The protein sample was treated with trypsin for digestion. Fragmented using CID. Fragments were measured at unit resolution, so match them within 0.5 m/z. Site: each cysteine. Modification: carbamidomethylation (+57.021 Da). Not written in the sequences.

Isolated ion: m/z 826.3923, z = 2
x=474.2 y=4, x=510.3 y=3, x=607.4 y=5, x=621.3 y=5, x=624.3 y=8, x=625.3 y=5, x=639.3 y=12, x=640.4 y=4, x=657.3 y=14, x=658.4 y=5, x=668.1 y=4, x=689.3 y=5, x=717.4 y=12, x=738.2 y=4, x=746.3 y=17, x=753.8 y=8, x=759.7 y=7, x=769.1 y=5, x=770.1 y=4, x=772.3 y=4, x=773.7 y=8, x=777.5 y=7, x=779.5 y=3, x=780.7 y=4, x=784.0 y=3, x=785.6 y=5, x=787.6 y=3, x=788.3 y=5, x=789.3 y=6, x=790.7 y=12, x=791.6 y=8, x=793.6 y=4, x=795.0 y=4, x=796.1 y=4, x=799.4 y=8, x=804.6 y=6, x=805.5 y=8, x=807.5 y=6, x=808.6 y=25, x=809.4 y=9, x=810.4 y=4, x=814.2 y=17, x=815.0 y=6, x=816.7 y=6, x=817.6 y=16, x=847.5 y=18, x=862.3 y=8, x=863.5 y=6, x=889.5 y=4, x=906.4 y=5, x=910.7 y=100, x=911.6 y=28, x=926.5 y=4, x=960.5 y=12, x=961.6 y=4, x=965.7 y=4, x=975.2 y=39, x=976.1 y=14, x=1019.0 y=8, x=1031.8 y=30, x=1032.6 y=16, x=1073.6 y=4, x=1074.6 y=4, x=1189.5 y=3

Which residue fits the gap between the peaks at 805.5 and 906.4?
With a residue mass of 101.0, threonine (T) matches the gap of 100.9.

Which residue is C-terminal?
Arginine, written R.

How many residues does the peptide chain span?
Residues: 15.

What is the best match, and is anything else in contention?
MSNMDLLTGSQGEIR (99%)

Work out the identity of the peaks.
* 847.5 = y8
* 746.3 = y7
* 817.6 = prec-H2O 2+
* 960.5 = y9
* 717.4 = y13 2+
* 805.5 = b7
* 788.3 = b7-NH3
* 689.3 = y6
* 906.4 = b8
* 474.2 = y4
* 889.5 = b8-NH3
* 1073.6 = y10
* 961.6 = y9 iso1

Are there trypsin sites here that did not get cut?
The peptide contains none.

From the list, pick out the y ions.
y4, y6, y7, y8, y9, y10 and y13.

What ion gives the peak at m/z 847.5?
The signal at m/z 847.5 is annotated y8: the last 8 residues (TGSQGEIR), charge 1+.

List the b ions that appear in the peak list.
b7 and b8.